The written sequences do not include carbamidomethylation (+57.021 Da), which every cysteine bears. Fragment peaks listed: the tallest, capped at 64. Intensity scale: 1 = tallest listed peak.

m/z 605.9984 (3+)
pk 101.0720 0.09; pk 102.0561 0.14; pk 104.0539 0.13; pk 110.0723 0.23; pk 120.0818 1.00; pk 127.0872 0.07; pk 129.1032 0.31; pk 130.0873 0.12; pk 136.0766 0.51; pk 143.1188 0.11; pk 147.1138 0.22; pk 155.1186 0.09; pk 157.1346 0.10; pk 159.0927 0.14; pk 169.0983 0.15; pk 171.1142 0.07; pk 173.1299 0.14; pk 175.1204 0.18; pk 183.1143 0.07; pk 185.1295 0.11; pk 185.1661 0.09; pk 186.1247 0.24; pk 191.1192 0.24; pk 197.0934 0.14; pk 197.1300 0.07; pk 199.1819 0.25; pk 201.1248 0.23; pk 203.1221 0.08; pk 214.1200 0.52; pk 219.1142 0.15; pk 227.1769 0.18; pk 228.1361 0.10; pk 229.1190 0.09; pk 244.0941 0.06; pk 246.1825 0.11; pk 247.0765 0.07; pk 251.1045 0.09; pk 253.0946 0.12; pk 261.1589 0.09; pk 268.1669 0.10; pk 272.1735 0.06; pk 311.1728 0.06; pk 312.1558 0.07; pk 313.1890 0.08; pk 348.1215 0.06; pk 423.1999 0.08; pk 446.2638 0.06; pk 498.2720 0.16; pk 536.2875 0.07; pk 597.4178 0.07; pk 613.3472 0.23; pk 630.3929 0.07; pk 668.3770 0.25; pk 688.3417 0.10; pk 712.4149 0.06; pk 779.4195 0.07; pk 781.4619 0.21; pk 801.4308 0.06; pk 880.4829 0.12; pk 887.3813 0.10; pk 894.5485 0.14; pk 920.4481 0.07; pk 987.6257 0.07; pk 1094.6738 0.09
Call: VNVMDYSLLLGIHDVK
Certainty: 99%
Other candidates: none found
Chemical formula: C82H134N20O24S
Monoisotopic mass: 1814.9601 Da
Mass error: +7.3 ppm
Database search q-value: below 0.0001
Peak identities: 147.1138 y1, 246.1825 y2, 498.2720 y4, 668.3770 y6, 781.4619 y7, 894.5485 y8, 1094.6738 y10, 214.1200 b2, 313.1890 b3, 129.1032 y1-H2O, 130.0873 y1-NH3, 197.0934 b2-NH3, 186.1247 a2, 423.1999 int(GIHD), 104.0539 imm M, 110.0723 imm H, 136.0766 imm Y

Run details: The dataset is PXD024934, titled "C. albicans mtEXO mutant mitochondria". In terms of species, the sample is from Candida albicans. Sample conditions: material: isolated mitochondria; extract: FASP trypsin digest. The peptides result from digestion with trypsin. The instrument in this experiment was LTQ Orbitrap Elite; ions were fragmented by HCD.